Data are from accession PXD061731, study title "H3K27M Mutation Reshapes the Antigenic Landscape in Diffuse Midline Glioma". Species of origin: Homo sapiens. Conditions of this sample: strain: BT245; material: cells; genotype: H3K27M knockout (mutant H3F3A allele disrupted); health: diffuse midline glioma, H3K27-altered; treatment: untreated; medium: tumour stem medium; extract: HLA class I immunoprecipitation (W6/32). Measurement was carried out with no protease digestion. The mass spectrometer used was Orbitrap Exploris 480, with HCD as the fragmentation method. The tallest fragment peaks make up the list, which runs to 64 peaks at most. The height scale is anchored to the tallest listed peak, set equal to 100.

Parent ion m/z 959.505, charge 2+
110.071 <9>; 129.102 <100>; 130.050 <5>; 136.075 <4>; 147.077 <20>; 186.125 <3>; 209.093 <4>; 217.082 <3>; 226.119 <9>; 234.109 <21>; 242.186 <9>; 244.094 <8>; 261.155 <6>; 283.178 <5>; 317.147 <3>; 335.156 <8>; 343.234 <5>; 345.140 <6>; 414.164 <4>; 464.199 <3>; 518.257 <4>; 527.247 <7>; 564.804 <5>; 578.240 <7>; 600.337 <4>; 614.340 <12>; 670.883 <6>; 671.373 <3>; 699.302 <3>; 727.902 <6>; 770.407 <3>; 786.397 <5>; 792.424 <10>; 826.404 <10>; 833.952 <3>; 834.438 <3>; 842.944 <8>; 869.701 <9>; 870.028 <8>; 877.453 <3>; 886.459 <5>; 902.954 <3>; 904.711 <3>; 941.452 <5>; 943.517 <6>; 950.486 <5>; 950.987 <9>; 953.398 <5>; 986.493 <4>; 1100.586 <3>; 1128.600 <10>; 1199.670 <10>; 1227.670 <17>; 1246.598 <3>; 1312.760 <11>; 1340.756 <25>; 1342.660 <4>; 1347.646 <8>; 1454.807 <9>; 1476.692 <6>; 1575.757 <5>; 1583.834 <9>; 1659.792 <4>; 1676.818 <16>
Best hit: IKTVETRDGQVINETSQ
Assignment confidence: very high
Modified residues: none | Elemental formula: C79H136N24O31 | Taxon: Homo sapiens | Precursor neutral mass: 1916.995 Da | Residues the ladder does not order: R7-D8, G9-Q10
Assigned peaks: y1 = 147.08; y2 = 234.11; y3 = 335.16; y4 = 464.20; y5 = 578.24; y11 = 1246.60; y12 = 1347.65; y13 = 1476.69; y14 = 1575.76; y15 = 1676.82; y16(2+) = 902.95; b2 = 242.19; b3 = 343.23; b8 = 943.52; b10 = 1128.60; b10(2+) = 564.80; b11 = 1227.67; b11(2+) = 614.34; b12 = 1340.76; b12(2+) = 670.88; b13 = 1454.81; b13(2+) = 727.90; b14 = 1583.83; b14(2+) = 792.42; b15(2+) = 842.94; b16(2+) = 886.46; y1-NH3 = 130.05; y2-NH3 = 217.08; y3-H2O = 317.15; y15-NH3 = 1659.79; b15-H2O(2+) = 833.95; b15-NH3(2+) = 834.44; b16-H2O(2+) = 877.45; a11 = 1199.67; a12 = 1312.76; parent-H2O(2+) = 950.49; parent-NH3(2+) = 950.99; int. NE = 244.09; int. NET = 345.14